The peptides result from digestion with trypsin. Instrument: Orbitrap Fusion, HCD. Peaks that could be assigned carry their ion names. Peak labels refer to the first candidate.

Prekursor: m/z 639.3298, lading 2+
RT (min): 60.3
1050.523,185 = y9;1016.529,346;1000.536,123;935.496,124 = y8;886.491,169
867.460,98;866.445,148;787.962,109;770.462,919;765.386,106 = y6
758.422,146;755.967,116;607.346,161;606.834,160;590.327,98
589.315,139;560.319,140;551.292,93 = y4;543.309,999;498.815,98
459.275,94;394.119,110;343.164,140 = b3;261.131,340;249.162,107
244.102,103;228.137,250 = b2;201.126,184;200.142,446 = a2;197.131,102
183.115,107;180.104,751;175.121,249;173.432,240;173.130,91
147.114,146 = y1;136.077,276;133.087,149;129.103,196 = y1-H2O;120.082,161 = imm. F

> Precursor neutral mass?
1276.645 Da, where the mass equals 2 times (m/z − 1.00728).

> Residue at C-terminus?
Lysine (K)

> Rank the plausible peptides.
* NLDAVDVFEQK, near certain, 99%

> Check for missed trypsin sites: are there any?
There are none.

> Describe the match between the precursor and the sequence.
The deviation from the calculated m/z of 639.3222 is +11.8 ppm.

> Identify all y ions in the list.
y1, y4, y6, y8 and y9.

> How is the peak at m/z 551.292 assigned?
The signal at m/z 551.292 is annotated y4: the last 4 residues (FEQK), charge 1+.